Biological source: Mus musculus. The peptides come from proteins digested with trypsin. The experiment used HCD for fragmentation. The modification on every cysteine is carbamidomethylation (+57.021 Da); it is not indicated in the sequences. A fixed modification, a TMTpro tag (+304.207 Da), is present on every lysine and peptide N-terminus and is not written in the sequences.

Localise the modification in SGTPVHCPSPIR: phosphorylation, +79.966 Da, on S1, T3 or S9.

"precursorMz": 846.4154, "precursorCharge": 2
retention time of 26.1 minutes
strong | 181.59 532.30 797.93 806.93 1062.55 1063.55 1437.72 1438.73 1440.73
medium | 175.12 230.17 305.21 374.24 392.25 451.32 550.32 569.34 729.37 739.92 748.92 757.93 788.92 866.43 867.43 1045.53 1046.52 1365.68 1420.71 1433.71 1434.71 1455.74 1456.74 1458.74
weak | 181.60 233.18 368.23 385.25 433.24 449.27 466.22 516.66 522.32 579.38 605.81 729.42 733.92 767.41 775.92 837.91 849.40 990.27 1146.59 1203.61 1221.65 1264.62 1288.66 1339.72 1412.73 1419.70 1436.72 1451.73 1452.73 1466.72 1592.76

Answer: T3 (SGT(ph)PVHCPSPIR). b1 at 392.25 and b2 at 449.27 will fit T3 but will not fit S1. Agreement with y5 at 569.34, y6 at 729.37 and y9 at 1062.55 is found for T3 but not for S9.

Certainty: 99%
Peak identities:
y1	175.12
whole tag	305.21
y3-NH3	368.23
y3	385.25
b1	392.25
b6-H3PO4++	433.24
b2	449.27
b3-H3PO4	532.30
y5	569.34
y6	729.37
y7-NH3	849.40
y7	866.43
y9-NH3	1045.53
y9-NH3 isotope	1046.52
y9	1062.55